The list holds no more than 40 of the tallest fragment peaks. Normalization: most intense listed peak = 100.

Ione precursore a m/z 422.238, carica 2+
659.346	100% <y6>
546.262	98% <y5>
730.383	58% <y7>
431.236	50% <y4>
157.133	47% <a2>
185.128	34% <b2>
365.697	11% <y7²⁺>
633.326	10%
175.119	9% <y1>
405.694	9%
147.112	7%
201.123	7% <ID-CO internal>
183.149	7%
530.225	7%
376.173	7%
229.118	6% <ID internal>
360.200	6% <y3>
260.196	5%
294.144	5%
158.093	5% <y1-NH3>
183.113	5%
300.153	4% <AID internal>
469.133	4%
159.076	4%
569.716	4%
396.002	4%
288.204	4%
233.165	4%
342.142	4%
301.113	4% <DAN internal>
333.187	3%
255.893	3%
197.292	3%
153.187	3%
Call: LAIDANAR
How sure: confident
Bonds covered: 6 of 7
Protein match: Importin subunit beta-1 (KPNB1, Q14974)
Location: 81-88
Protein's organism: Homo sapiens
Observed mass: 842.461 Da

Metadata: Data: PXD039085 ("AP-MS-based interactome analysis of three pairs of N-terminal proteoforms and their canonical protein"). Sampled organism(s): Homo sapiens. Experimental condition: strain: HEK293T; material: cells (anti-FLAG pull-down from lysate); treatment: bait PAIP1-FLAG canonical (full-length). Digestion: trypsin. The fragmentation method was HCD, and the measurements were made on Q Exactive HF.